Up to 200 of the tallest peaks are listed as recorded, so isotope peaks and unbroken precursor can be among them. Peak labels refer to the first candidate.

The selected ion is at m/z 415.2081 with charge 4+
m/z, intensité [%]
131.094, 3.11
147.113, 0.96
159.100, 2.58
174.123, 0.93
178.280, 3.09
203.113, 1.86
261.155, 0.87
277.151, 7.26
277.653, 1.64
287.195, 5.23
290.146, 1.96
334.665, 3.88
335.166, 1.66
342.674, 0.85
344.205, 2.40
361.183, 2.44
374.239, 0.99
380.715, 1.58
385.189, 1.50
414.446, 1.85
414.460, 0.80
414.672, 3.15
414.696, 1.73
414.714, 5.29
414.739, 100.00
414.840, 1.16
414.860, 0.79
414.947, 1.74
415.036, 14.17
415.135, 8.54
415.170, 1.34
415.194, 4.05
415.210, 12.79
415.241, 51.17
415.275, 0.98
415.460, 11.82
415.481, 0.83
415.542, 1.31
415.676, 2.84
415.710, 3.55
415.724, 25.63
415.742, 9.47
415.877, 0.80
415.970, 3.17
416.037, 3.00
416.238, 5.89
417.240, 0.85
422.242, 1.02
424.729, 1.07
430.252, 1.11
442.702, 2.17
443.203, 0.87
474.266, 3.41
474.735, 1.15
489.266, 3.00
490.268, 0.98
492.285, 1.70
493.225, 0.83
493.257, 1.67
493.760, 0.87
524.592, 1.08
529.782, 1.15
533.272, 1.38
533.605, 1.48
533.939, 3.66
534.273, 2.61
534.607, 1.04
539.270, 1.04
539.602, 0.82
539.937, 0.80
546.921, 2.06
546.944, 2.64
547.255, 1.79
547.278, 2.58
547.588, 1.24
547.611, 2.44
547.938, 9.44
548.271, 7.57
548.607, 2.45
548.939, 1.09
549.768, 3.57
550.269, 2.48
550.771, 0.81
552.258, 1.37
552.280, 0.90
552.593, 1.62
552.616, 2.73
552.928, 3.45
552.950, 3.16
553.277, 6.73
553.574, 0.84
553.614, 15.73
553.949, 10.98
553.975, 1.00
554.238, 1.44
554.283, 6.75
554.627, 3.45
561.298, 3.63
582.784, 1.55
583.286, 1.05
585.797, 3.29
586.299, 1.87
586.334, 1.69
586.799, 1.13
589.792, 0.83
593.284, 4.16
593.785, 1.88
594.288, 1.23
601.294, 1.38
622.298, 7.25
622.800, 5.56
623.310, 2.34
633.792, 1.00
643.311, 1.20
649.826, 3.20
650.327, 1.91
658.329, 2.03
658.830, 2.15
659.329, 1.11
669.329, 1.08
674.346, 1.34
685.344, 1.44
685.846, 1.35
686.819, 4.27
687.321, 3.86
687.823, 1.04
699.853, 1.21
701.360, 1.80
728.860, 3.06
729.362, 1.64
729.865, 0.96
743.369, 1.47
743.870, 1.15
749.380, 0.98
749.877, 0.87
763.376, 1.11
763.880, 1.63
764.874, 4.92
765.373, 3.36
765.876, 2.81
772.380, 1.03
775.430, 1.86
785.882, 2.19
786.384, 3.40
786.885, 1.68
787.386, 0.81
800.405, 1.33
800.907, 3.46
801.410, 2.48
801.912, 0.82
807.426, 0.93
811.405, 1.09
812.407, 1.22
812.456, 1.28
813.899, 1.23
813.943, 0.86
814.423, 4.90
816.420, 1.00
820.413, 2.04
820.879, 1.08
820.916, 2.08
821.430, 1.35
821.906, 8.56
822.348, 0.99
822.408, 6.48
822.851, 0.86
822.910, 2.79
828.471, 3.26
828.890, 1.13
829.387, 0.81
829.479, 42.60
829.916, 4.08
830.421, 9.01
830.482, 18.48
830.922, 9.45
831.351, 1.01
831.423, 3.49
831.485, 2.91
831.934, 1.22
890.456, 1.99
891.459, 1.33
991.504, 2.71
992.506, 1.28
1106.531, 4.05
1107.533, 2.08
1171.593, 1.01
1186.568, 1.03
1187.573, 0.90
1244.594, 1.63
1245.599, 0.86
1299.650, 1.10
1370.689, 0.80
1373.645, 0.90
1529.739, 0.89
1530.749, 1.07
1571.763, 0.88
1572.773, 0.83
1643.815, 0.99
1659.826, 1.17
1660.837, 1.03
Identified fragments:
- y1 +K, 147.113
- z1 +K, 131.094
- z2 +R, 287.195
- z4^2+ +HE, 277.151
- z5^2+ +D, 334.665
- z6^2+ +T, 385.189
- z7^2+ +D, 442.702
- z8^2+ +T, 493.225
- z10^2+ +SL, 593.284
- z11^2+ +L, 649.826
- z12^2+ +A, 685.344
- z13^2+ +S, 728.860
- z14^2+ +N, 785.882
- c2 +AN, 203.113
- c3 +S, 290.146
- c4 +A, 361.183
- c5 +L, 474.266
- c6 +S, 561.298
- c8 +LT, 775.430
- c9 +D, 890.456
- c10 +T, 991.504
- c11 +D, 1106.531
- c12^2+ +H, 622.298
- c13^2+ +E, 686.819
- c14^2+ +R, 764.874
- z5+H, 669.329
- z10+H, 1186.568
- z11+H, 1299.650
- z12+H, 1370.689
- z14+H, 1571.763
- parent^4+, 415.210
- parent^3+, 553.277
- z4^2+ M+1, 277.653
- z5^2+ M+1, 335.166
- parent^4+ M+1, 415.460
- z7^2+ M+1, 443.203
- z10^2+ M+1, 593.785
- z10^2+ M+2, 594.288
- c12^2+ M+1, 622.800
- z11^2+ M+1, 650.327
- z12^2+ M+1, 685.846
- c13^2+ M+1, 687.321
- c13^2+ M+2, 687.823
- z13^2+ M+1, 729.362
- z13^2+ M+2, 729.865
- c14^2+ M+1, 765.373
- c14^2+ M+2, 765.876
- z14^2+ M+1, 786.384
- z14^2+ M+2, 786.885
- z14^2+ M+3, 787.386
- c9 M+1, 891.459
- c10 M+1, 992.506
- c11 M+1, 1107.533
- z10+H M+1, 1187.573
- z14+H M+1, 1572.773
Ranked matches:
1) ANSALSLTDTDHERK (very high)
Monoisotopic mass: 1656.8067 Da
Mass error: -2.1 ppm
From protein: Teneurin-1 (Tenm1, Q9WTS4)
Location: 140-154
Taxon: Mus musculus
Order not fixed by the main ion series: none

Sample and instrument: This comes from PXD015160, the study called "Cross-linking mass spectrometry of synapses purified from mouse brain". Sample: Mus musculus. Recorded for this sample: material: hippocampal synaptosomes; treatment: DSSO cross-linking. The digest was prepared with trypsin. Mass spectrometer LTQ Orbitrap, fragmentation ETD.